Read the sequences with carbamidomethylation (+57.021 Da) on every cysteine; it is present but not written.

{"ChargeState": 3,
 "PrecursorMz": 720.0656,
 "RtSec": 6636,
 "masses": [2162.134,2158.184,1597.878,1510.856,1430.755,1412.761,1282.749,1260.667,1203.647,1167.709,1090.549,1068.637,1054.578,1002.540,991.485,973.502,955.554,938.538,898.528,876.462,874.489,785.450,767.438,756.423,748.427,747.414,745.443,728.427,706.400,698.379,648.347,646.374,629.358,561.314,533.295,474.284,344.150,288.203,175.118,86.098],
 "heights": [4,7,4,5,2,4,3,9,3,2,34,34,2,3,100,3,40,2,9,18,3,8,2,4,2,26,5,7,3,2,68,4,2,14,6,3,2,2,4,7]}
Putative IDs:
#1 KITANTVGLGLVDEVSSWLR, very high, 99%
PTMs: none
Chemical formula: C96H160N26O30
Monoisotopic mass: 2157.1794 Da
Error: -2.0 ppm
Explained intensity: 92%
Bonds covered: 14 of 19
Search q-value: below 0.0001
Organism: Pseudomonas fluorescens
Observed mass: 2157.175 Da
Ions assigned:
86.098 → L/I immonium
175.118 → y1
288.203 → y2
474.284 → y3
561.314 → y4
629.358 → b6
648.347 → y5
706.400 → b14++
728.427 → b7
747.414 → y6
756.423 → y14-H2O++
767.438 → b8-H2O
785.450 → b8
876.462 → y7
898.528 → b9
938.538 → b10-NH3
955.554 → b10
991.485 → y8
1068.637 → b11
1090.549 → y9
1167.709 → b12
1203.647 → y10
1260.667 → y11
1282.749 → b13
1412.761 → y13-H2O
1430.755 → y13
1510.856 → b15
1597.878 → b16
2158.184 → parent
Probably mixed in: VPVGTTIIDSATQEVIGDLTK [z=3] - y5 533.295, y6 646.374, y7 745.443, y8 874.489, y9 1002.540, b11 1054.578

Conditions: Sample origin: Pseudomonas fluorescens. The sample: material: cells; medium: BHI broth; time: 24 h growth; extract: whole-cell lysate, tryptic digest. The sample was digested using trypsin. Spectra from TripleTOF 6600.